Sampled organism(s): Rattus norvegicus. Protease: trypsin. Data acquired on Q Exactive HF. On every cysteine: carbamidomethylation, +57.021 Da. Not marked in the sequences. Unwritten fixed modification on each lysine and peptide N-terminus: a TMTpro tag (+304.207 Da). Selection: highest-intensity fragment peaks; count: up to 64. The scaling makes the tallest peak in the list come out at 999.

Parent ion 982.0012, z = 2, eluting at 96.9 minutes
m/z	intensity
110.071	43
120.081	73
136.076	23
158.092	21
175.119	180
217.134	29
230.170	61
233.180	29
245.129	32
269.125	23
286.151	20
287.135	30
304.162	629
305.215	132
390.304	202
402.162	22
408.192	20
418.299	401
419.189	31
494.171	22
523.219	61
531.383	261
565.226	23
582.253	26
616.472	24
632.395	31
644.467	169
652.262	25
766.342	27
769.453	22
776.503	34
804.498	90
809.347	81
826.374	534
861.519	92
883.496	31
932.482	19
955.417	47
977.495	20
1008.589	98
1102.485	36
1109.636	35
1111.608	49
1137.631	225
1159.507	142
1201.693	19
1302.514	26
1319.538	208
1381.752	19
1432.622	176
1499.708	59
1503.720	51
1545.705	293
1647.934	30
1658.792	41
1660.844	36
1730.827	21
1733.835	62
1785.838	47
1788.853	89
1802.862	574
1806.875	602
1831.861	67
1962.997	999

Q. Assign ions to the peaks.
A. 120.081 -> imm. F, 136.076 -> imm. Y, 158.092 -> y1-NH3, 175.119 -> y1, 217.134 -> internal PF-CO, 245.129 -> internal PF, 286.151 -> y2-H2O, 287.135 -> y2-NH3, 304.162 -> y2, 305.215 -> tag ion, 390.304 -> a1, 402.162 -> y3-NH3, 408.192 -> internal PFY, 418.299 -> b1, 419.189 -> y3, 494.171 -> internal CGFE, 523.219 -> internal PFYD, 531.383 -> b2, 565.226 -> y4-NH3, 582.253 -> y4, 616.472 -> a3, 644.467 -> b3, 652.262 -> internal PFYDE, 776.503 -> a4, 804.498 -> b4, 809.347 -> y6-NH3, 826.374 -> y6, 861.519 -> b5, 955.417 -> y7, 1008.589 -> b6, 1102.485 -> y8, 1109.636 -> a7, 1137.631 -> b7, 1159.507 -> y9, 1302.514 -> y10-NH3, 1319.538 -> y10, 1381.752 -> b9, 1432.622 -> y11, 1545.705 -> y12, 1962.997 -> precursor

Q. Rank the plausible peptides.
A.
1) ILLCGFEPFYDER, high